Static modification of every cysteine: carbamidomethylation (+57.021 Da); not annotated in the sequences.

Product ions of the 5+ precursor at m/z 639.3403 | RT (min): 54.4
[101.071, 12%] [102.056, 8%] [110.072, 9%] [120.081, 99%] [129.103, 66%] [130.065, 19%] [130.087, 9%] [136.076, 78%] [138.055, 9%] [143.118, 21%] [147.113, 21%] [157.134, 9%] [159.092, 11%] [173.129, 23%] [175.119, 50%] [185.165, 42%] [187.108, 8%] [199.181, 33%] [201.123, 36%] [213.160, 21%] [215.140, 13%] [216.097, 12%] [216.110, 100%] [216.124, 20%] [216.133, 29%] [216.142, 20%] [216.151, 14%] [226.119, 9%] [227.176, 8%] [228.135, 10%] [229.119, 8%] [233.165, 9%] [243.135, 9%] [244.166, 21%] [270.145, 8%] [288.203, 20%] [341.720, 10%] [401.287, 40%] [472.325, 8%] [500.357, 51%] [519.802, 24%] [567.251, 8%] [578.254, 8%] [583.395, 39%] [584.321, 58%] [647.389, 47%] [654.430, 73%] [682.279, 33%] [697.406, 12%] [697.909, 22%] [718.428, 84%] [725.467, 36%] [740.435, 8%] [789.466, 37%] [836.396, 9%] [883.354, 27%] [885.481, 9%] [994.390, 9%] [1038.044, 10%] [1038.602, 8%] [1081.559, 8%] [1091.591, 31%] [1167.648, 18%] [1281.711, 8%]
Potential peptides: {"KATRPEELLELLGGSHDLDSNQAAM[Oxidation]VLIR": 0.90}
Error: +1.3 ppm | Explained intensity: 40% | Bonds covered: 12 of 28 | Order taken from the database: K1-L9, G13-D19, N21-Q22
Peaks accounted for:
y1+	175.119
y2+	288.203
y3+	401.287
y4+	500.357
y5+	647.389
y6+	718.428
y7+	789.466
b9+	1038.602
b9++	519.802
b10+	1167.648
b10++	584.321
b12++	697.406
b19++	1038.044
b20++	1081.559
y5-CH4SO+	583.395
y6-CH4SO+	654.430
y7-CH4SO+	725.467
internal LGG	228.135
immonium Q	101.071
immonium E	102.056
immonium H	110.072

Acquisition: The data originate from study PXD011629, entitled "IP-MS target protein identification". Experimental condition: material: SDS-PAGE gel band of immunoprecipitate; treatment: immunoprecipitation with monoclonal antibody; extract: antibody pull-down, in-gel digest. Proteins were subjected to digestion with trypsin. Fragmentation used: HCD.